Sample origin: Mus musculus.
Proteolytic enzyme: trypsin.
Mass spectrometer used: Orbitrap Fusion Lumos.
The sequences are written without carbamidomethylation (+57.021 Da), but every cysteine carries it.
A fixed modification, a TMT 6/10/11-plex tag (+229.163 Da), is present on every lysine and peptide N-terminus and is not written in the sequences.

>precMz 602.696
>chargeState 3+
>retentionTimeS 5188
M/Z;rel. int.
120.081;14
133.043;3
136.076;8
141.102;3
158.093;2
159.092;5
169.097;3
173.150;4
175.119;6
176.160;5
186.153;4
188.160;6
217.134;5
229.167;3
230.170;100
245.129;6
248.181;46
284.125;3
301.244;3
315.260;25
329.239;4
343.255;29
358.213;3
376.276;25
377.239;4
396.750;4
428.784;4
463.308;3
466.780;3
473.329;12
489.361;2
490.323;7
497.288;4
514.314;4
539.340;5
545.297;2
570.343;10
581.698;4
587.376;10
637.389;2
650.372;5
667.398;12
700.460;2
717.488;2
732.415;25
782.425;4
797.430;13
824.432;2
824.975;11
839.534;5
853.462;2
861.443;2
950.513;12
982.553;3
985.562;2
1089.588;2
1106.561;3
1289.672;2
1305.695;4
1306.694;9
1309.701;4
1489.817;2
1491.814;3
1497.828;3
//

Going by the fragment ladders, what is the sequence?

From precursor m/z 602.696 and charge 3+, the neutral mass comes to 1805.066 Da.

y series (read from the C-terminus; start 19.018, water plus a proton):
y1 376.276: +357.258 = K(+229.16)
y2 539.340: +163.064 = Y
y3 667.398: +128.058 = Q
y4 782.425: +115.027 = D
y5 853.462: +71.037 = A
y6 950.513: +97.051 = P
The last y ion falls 855.56 short of MH+, which corresponds to unidentified residues

The b ladder begins at 1.007 (a proton) and is read from the N-terminus:
b1 343.255: +342.248 = L/I with the terminal +229.16
b3 587.376: +244.121 = a gap that fits F + P, or L/I + M (order open)
b4 700.460: +113.084 = L/I

Between the cleavages of b 700.460 and y 950.513, by the precursor mass: 156.11 = R

The steps fix L[244.121]LRPADQYK, where a mass stands for residues that they leave open. L is written for L/I.

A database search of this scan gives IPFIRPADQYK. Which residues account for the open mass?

PF weighs 244.121, for the gap of 244.121.
Total: 1805.061 Da calculated, 1805.066 Da from the precursor.

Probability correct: 0.99
Peak annotations:
y1+ 376.276
y2+ 539.340
y3+ 667.398
y4+ 782.425
y5+ 853.462
y6+ 950.513
y10++ 732.415
b1+ 343.255
b3+ 587.376
b4+ 700.460
b5++ 428.784
b8++ 570.343
y3-NH3+ 650.372
y7-NH3+ 1089.588
y7-NH3++ 545.297
b5-NH3+ 839.534
a1+ 315.260
PAD internal 284.125
PFI internal 358.213
PFIR internal 514.314
Imm-F 120.081
Imm-Y 136.076
intact tag 230.170